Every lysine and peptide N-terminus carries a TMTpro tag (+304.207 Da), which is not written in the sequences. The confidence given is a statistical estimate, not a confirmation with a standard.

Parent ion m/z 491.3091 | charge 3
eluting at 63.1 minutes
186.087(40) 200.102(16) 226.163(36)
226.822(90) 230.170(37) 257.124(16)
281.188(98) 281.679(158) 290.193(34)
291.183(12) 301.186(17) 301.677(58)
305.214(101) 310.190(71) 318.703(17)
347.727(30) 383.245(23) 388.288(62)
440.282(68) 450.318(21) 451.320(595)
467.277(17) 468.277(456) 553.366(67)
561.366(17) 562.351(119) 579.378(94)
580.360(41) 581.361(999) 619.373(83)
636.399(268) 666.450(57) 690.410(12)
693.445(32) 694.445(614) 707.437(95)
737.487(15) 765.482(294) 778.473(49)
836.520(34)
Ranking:
1) YLIAAGQK - 0.99
Elemental formula: C56[13C]14H116N12[15N]4O17
Calculated mass: 1470.9055 Da
Mass error: -0.1 ppm
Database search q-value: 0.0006
Observed mass: 1470.905 Da
Annotation: 186.087 is int GQ, 200.102 is int AAG, 226.163 is y1^2, 257.124 is int AGQ, 281.679 is y2-NH3^2, 290.193 is y2^2, 305.214 is intact tag, 310.190 is y3-NH3^2, 318.703 is y3^2, 440.282 is a1, 451.320 is y1, 468.277 is b1, 553.366 is a2, 561.366 is y2-H2O, 562.351 is y2-NH3, 579.378 is y2, 581.361 is b2, 619.373 is y3-NH3, 636.399 is y3, 666.450 is a3, 690.410 is y4-NH3, 694.445 is b3, 707.437 is y4, 737.487 is a4, 765.482 is b4, 778.473 is y5, 836.520 is b5

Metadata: Digestion was done with trypsin. What were the spectra measured on? Orbitrap Fusion Lumos.